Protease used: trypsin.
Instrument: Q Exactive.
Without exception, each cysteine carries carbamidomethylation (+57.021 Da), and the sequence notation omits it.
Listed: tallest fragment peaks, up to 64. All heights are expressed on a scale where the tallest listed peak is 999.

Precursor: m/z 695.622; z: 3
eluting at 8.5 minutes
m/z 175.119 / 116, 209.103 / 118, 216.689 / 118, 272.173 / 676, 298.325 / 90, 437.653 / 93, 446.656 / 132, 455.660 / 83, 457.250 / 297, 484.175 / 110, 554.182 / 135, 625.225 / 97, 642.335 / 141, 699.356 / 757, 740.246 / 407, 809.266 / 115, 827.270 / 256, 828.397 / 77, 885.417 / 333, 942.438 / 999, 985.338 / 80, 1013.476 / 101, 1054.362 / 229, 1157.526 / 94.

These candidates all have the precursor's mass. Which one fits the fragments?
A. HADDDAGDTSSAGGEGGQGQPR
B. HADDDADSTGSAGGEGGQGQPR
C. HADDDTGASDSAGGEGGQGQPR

The answer is HADDDADSTGSAGGEGGQGQPR, option B. b and y ions matched to peaks: 13 for A, 16 for B and 12 for C.

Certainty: 99%
What each peak is: 175.119 [y1]; 209.103 [b2]; 272.173 [y2]; 455.660 [b9-H2O²⁺]; 457.250 [y4]; 484.175 [b10-H2O²⁺]; 554.182 [b5]; 625.225 [b6]; 642.335 [y6]; 699.356 [y7]; 740.246 [b7]; 809.266 [b8-H2O]; 827.270 [b8]; 828.397 [y8]; 885.417 [y9]; 942.438 [y10]; 985.338 [b10]; 1013.476 [y11]; 1054.362 [b11-H2O]; 1157.526 [y13]